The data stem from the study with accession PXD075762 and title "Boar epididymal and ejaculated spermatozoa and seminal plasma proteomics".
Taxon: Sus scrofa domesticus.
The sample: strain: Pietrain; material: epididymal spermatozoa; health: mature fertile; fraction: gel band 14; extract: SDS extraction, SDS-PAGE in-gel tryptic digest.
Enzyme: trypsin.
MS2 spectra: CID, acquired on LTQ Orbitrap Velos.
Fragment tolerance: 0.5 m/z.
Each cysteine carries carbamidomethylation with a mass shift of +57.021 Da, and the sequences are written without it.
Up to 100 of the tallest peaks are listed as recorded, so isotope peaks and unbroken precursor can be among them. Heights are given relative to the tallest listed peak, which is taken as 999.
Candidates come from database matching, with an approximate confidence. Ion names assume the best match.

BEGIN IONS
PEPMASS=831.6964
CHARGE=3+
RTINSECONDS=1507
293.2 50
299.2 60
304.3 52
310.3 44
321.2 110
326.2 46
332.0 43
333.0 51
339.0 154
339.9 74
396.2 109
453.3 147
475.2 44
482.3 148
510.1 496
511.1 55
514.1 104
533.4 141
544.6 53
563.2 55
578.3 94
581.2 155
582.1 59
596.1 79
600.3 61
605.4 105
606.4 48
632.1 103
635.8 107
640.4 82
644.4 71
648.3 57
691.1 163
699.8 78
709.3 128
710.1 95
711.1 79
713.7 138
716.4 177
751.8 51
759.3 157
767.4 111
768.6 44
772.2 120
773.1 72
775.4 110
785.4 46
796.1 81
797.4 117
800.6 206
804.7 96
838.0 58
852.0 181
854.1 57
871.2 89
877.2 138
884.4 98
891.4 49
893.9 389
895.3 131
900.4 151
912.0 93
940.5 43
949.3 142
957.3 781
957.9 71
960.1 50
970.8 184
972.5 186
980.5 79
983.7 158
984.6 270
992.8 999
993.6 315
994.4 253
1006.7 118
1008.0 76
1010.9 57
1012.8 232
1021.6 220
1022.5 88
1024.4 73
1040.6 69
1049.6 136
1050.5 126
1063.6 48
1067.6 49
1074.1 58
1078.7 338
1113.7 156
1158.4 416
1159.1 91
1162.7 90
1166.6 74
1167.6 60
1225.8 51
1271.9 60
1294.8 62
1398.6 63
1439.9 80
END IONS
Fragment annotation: {"339.0": "y2 +CC", "453.3": "y4 +GG", "510.1": "y5 +G", "581.2": "y6 +A", "709.3": "y7 +Q", "716.4": "y15++", "1113.7": "y23++", "533.4": "b5", "600.3": "b12++", "635.8": "b13++ +A", "800.6": "b17++", "957.3": "b20++ +GQQ", "992.8": "b21++ +A", "1158.4": "b25++", "563.2": "y6-H2O", "691.1": "y7-H2O", "877.2": "y9-NH3", "759.3": "b8-NH3", "396.2": "b4 or y3", "1049.6": "y22++ or b23++", "511.1": "y5 isotope", "582.1": "y6 isotope"}
Leading candidate: IGPQHAATNATHAGSQGGQQAGGGCC [99%]
PTMs: only the fixed ones | Monoisotopic mass: 2492.0670 Da | Mass error: +0.2 ppm | Share of listed intensity explained: 38% | Bonds covered: 12 of 25 | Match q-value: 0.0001 | Organism: Sus scrofa